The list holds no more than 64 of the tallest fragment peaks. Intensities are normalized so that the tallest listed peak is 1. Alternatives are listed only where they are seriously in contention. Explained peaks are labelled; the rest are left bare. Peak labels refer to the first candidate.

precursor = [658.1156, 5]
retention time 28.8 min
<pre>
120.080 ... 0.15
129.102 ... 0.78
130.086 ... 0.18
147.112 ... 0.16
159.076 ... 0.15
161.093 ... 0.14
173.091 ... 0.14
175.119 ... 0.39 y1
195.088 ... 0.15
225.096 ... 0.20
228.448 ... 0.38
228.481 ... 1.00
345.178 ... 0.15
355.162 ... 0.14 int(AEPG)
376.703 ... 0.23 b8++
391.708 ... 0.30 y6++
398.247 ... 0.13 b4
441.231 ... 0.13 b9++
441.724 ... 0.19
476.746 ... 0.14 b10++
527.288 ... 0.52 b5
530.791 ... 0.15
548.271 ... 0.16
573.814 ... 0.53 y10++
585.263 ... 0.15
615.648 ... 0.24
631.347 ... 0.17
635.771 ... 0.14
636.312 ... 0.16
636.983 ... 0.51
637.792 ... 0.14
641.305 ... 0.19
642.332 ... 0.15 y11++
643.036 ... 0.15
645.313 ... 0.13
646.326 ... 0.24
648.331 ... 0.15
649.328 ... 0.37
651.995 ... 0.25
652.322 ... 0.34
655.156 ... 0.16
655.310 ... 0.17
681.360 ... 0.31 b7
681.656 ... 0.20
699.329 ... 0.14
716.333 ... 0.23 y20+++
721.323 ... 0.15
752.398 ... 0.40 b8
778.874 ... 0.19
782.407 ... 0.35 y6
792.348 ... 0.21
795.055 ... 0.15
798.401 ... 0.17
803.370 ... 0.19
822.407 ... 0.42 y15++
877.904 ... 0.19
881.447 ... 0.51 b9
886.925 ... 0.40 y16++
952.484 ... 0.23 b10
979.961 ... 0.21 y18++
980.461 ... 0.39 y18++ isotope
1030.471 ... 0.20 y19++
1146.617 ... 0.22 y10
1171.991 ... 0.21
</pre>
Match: ARVAEPGAEATSSTGEESGSEHPPAVPMHNKR, 90%
Modified residues: none; Chemical formula: C135H216N44O50S; Calculated monoisotopic mass: 3285.5433 Da; Precursor error: -0.5 ppm; Bond coverage: 15 of 31; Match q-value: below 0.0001; Taxon: Homo sapiens; Residues the ladder does not order: A1-A4, P6-G7, T11-S12, G15-E16, S18-E21, P23-V26, P27-K31

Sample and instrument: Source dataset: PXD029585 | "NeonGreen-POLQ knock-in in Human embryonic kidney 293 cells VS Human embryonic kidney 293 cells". The sample was prepared from Homo sapiens. Recorded for this sample: strain: HEK-293T; material: nuclear extract; extract: mNeonGreen-Trap immunoprecipitation. The protein sample was treated with trypsin for digestion. Spectra were acquired by HCD fragmentation; the instrument was Orbitrap Exploris 480.